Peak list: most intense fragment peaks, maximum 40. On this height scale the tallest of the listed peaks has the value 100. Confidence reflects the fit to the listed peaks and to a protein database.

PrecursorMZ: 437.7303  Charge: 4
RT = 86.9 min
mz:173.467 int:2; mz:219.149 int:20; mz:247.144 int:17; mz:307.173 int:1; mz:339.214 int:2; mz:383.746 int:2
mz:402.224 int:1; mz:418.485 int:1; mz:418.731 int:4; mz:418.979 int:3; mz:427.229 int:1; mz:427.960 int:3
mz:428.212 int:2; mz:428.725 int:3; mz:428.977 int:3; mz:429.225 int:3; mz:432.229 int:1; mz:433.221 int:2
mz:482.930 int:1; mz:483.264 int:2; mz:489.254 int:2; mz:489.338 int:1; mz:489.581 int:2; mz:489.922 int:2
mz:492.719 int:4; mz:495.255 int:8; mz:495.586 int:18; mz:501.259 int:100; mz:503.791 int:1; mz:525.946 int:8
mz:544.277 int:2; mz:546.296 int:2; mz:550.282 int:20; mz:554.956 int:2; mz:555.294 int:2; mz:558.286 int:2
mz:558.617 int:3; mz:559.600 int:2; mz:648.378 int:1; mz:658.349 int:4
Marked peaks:
* 489.338 = y_4
* 339.214 = y_6++ +TS
* 503.791 = y_9++ +SLE
* 658.349 = y_12++ +GN(deam)H
* 501.259 = y_13+++ +W
* 550.282 = y_14+++ +F
* 247.144 = b_2 +VF
* 433.221 = b_3 +W
* 219.149 = a_2
Top hit: VFWGN(deam)HSLETSTIKK
Chance of being right: 70%
Lower-ranked matches: something else [30%]

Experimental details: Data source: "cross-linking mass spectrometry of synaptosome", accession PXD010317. Source species: Mus musculus. Experimental condition: run type: fraction series; strain: C57BL/6; material: hippocampus; extract: synaptosome fraction; treatment: DSSO cross-linking; fraction: SCX fraction 19. The digest was prepared with trypsin. Mass spectrometer: LTQ Orbitrap Elite. Fragmentation method: CID.